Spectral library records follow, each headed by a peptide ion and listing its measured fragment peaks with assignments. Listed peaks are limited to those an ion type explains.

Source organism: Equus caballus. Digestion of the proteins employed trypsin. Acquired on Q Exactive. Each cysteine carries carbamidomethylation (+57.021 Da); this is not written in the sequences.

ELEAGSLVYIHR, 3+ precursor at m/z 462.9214
102.056 61 a_1
110.072 100 H immonium
129.067 15 internal AG
136.076 56 Y immonium
173.129 14 internal SL-28
175.120 47 y_1
201.124 20 internal SL
215.140 50 a_2
216.099 11 internal AGS
225.124 21 b_2-18
240.135 17 internal GSL-18
243.135 8 b_2
251.151 10 internal IH
258.146 7 internal GSL
263.141 7 internal VY
295.153 12 y_2-17
300.193 29 internal SLV
312.179 33 y_2
344.202 8 y_5^2
354.168 15 b_3-18
425.264 30 y_3
588.328 95 y_4
687.396 48 y_5
800.482 12 y_6
944.530 12 y_8
ID confidence: very strong, 99%

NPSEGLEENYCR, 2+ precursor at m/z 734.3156
136.076 44 Y immonium
167.082 29 internal PS-18
175.119 56 y_1
185.092 34 internal PS
195.077 56 b_2-17
212.103 83 b_2
281.125 15 b_3-18
282.109 25 b_3-17
335.150 32 y_2
612.257 35 y_4
741.301 47 y_5
870.343 75 y_6
983.423 34 y_7
1040.448 100 y_8
1169.497 54 y_9
1256.522 53 y_10
ID confidence: very strong, 99%